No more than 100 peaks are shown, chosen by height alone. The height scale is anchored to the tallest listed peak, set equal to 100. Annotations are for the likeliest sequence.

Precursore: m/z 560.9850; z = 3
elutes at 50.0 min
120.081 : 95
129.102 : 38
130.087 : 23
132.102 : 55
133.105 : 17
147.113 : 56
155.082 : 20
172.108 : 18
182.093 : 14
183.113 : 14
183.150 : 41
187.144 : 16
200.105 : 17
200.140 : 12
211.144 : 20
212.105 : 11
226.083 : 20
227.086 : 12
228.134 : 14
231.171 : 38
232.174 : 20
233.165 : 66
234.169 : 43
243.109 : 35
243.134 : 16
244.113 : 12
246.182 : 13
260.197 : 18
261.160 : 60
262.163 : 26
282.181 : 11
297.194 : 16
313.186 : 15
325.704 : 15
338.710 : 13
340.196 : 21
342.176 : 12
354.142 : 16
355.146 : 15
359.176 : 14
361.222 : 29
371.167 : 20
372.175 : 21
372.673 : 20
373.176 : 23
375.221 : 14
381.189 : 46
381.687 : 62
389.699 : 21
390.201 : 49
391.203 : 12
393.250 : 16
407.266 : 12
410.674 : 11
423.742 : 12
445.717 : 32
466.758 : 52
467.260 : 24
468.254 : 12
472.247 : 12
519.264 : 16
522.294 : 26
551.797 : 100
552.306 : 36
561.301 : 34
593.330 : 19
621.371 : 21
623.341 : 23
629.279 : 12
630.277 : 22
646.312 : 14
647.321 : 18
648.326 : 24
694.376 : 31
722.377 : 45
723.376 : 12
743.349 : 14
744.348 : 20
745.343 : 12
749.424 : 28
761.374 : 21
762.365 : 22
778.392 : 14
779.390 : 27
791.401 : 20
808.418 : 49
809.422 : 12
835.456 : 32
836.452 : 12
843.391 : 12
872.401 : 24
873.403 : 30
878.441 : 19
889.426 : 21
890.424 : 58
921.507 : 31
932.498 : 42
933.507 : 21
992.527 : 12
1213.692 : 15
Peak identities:
120.08  imm(F)
129.10  y1-H2O
130.09  y1-NH3
147.11  y1
246.18  y2
282.18  int(PLA)
340.20  int(PNK)
375.22  b7 2+
393.25  y3
423.74  b8 2+
466.76  y8 2+
467.26  y8 2+ 13C
468.25  b4
522.29  y4
593.33  y5
621.37  int(PNKPLA)
722.38  y6
723.38  y6 13C
749.42  b7
835.46  y7
836.45  y7 13C
932.50  y8
933.51  y8 13C
1213.69  y11
Rank 1: [Carbamidomethyl]-APNKPLAPLEAEFVK
Estimated probability: 85%
PTMs: carbamidomethylation on the N-terminus
Monoisotopic mass: 1679.9247 Da
Mass error: +5.1 ppm
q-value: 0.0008
Measured neutral mass: 1679.933 Da

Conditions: The sample was digested using trypsin. Spectra were acquired by HCD fragmentation; the instrument was Q Exactive.